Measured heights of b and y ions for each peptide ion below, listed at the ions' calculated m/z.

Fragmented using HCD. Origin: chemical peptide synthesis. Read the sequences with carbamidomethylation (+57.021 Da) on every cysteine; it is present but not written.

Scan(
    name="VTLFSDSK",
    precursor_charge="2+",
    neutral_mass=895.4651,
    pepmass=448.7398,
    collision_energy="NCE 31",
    mzs=[797.4039, 696.3563, 583.2722, 436.2038, 399.2056, 349.1718, 348.6818, 234.1448, 201.1234, 147.1128],
    intensities=[59, 100, 69, 34, 4, 11, 4, 45, 41, 16],
    assignment=["y7", "y6", "y5", "y4", "y7(2+)", "y3", "y6(2+)", "y2", "b2", "y1"]
)

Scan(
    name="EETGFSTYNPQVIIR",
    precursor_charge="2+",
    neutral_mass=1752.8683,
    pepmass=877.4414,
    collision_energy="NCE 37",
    mzs=[1495.7904, 1394.7427, 1337.7212, 1190.6528, 1103.6207, 1002.5731, 839.5098, 725.4669, 628.4141, 564.2300, 552.3140, 500.3555, 417.1616, 401.2871, 360.1401, 288.2030, 259.0925, 175.1190],
    intensities=[7, 16, 12, 78, 41, 44, 49, 100, 5, 3, 3, 11, 4, 27, 3, 16, 18, 29],
    assignment=["y13", "y12", "y11", "y10", "y9", "y8", "y7", "y6", "y5", "b5", "y9(2+)", "y4", "b4", "y3", "b3", "y2", "b2", "y1"]
)

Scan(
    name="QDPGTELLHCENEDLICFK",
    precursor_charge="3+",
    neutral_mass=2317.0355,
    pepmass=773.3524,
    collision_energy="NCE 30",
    mzs=[1464.6246, 1327.5657, 1167.5350, 1095.4957, 1038.4924, 1037.9823, 989.4559, 960.9451, 924.4495, 910.4213, 845.9000, 795.4069, 789.3580, 762.3252, 732.8159, 680.3800, 664.2865, 640.7824, 576.2611, 567.2960, 454.2119, 341.1456, 294.1812, 244.0928, 147.1128],
    intensities=[7, 11, 6, 4, 100, 70, 18, 10, 8, 10, 8, 9, 6, 2, 19, 12, 3, 1, 2, 12, 36, 1, 14, 35, 9],
    assignment=["y11", "y10", "y9", "y18(2+)", "y8", "y17(2+)", "y16(2+)", "y15(2+)", "y7", "y14(2+)", "y13(2+)", "y6", "y12(2+)", "b13(2+)", "y11(2+)", "y5", "y10(2+)", "b11(2+)", "b10(2+)", "y4", "y3", "b3", "y2", "b2", "y1"]
)

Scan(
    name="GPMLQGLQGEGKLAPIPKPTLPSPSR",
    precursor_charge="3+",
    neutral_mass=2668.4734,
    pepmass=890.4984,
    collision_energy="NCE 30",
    mzs=[1590.8672, 1473.8788, 1380.7303, 1360.7947, 1309.6932, 1289.7576, 1258.2069, 1192.7048, 1192.6866, 1136.1447, 1079.6207, 1072.1154, 1064.1034, 1043.6046, 1011.4928, 987.0626, 982.5680, 923.0333, 908.5111, 882.4502, 854.4730, 830.0012, 825.4287, 757.4203, 739.3952, 737.4431, 697.3702, 690.8688, 680.9010, 656.3726, 645.3824, 584.2861, 543.2885, 540.3140, 527.2646, 427.7402, 399.2061, 286.1220, 175.1190, 155.0815],
    intensities=[9, 5, 10, 14, 5, 50, 7, 16, 16, 32, 81, 70, 5, 13, 2, 20, 10, 31, 2, 2, 100, 13, 8, 4, 2, 4, 7, 5, 8, 7, 15, 5, 24, 24, 14, 8, 18, 37, 2, 20],
    assignment=["b16", "y14", "b14", "y13", "b13", "y12", "y24(2+)", "y11", "y23(2+)", "y22(2+)", "y10", "y21(2+)", "b21(2+)", "y20(2+)", "b10", "y19(2+)", "y9", "y18(2+)", "b18(2+)", "b9", "y8", "y16(2+)", "b8", "y7", "b15(2+)", "y14(2+)", "b7", "b14(2+)", "y13(2+)", "y6", "y12(2+)", "b6", "y5", "y10(2+)", "b5", "y8(2+)", "b4", "b3", "y1", "b2"]
)

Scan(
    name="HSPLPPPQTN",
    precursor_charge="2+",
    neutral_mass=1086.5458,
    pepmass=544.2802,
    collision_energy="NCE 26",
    mzs=[854.4519, 653.3253, 629.3406, 556.2725, 532.2878, 478.2534, 459.2198, 435.2350, 427.7296, 315.1739, 266.6476, 234.1084, 225.0982, 133.0608],
    intensities=[42, 98, 21, 20, 16, 31, 17, 100, 14, 21, 15, 60, 37, 44],
    assignment=["b8", "y6", "b6", "y5", "b5", "b9(2+)", "y4", "b4", "b8(2+)", "b6(2+)", "b5(2+)", "y2", "b2", "y1"]
)

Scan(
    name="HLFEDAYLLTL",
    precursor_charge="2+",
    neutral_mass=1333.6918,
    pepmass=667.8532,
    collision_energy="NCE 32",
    mzs=[1102.5568, 989.4727, 876.3887, 713.3253, 642.2882, 398.2187, 251.1503, 233.1496, 132.1019],
    intensities=[11, 82, 100, 44, 8, 9, 18, 56, 16],
    assignment=["b9", "b8", "b7", "b6", "b5", "b3", "b2", "y2", "y1"]
)

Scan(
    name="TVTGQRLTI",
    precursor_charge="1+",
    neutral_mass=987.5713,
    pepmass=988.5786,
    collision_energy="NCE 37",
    mzs=[857.4839, 788.4625, 756.4363, 687.4148, 643.3522, 502.3347, 302.1711, 201.1234],
    intensities=[34, 19, 17, 18, 100, 33, 31, 71],
    assignment=["b8", "y7", "b7", "y6", "b6", "y4", "b3", "b2"]
)